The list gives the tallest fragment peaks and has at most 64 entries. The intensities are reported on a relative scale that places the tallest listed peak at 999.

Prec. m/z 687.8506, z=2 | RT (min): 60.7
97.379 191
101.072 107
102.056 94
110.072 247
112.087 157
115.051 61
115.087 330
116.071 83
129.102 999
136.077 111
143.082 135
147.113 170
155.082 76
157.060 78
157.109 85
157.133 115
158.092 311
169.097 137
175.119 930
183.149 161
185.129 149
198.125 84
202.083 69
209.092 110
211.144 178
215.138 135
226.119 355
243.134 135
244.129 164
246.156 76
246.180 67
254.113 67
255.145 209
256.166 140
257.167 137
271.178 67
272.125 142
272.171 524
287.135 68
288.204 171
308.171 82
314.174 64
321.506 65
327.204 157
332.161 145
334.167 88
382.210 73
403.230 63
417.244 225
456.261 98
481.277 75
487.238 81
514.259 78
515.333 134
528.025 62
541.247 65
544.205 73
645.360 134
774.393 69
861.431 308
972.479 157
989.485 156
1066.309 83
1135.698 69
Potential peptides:
#1 AADKQSELDELR, 99%
Formula: C56H95N17O23; Monoisotopic mass: 1373.6787 Da; Share of listed intensity explained: 34%; Bond coverage: 8 of 11; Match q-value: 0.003; From protein: Cilia- and flagella-associated protein 45 (CFAP45, A8I9E8); Protein positions: 335-346; Stretches of unproven order: D3-K4, L8-D9
Fragment assignments: 101.072 is Imm-Q; 102.056 is Imm-E; 112.087 is Imm-R-NH3; 115.087 is a2+; 143.082 is b2+; 157.109 is y1-H2O+; 158.092 is y1-NH3+; 175.119 is y1+; 271.178 is y2-NH3+; 288.204 is y2+; 417.244 is y3+; 514.259 is b5+; 645.360 is y5+; 774.393 is y6+; 861.431 is y7+; 972.479 is y8-NH3+; 989.485 is y8+

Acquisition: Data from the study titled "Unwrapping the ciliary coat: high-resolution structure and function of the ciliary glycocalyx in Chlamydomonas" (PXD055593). Taxon: Chlamydomonas reinhardtii. Conditions of this sample: strain: M32; genotype: wild type; material: isolated cilia. The proteins were cleaved with trypsin. The peptide ions were fragmented by HCD; the mass spectrometer was Q Exactive HF.